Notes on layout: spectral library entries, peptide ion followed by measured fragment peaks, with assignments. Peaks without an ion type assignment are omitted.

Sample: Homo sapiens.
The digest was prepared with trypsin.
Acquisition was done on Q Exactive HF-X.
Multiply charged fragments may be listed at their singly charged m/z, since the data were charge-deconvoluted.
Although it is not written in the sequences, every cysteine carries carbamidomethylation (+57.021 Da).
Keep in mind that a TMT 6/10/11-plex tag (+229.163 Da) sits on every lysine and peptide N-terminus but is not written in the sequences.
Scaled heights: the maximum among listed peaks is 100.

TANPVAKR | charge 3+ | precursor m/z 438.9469
<pre>
(112.087,11) "immonium R-NH3"
(158.092,26) "y1-NH3"
(175.119,85) "y1"
(230.170,58) "intact tag"
(302.211,26) "y3^2"
(331.218,11) "b1"
(402.255,8) "b2"
(516.298,45) "b3"
(586.387,13) "y3-NH3"
(799.535,8) "y5"
(1314.828,100) "precursor"
</pre>
Probability: 0.95

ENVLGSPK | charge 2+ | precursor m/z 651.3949
<pre>
(230.170,76) "intact tag"
(359.213,10) "b1"
(376.276,62) "y1"
(473.256,12) "b2"
(473.329,32) "y2"
(544.329,13) "a3"
(572.324,13) "b3"
(617.382,14) "y4"
(730.466,11) "y5"
(829.464,9) "b6"
(1301.786,100) "precursor"
</pre>
Probability: 0.99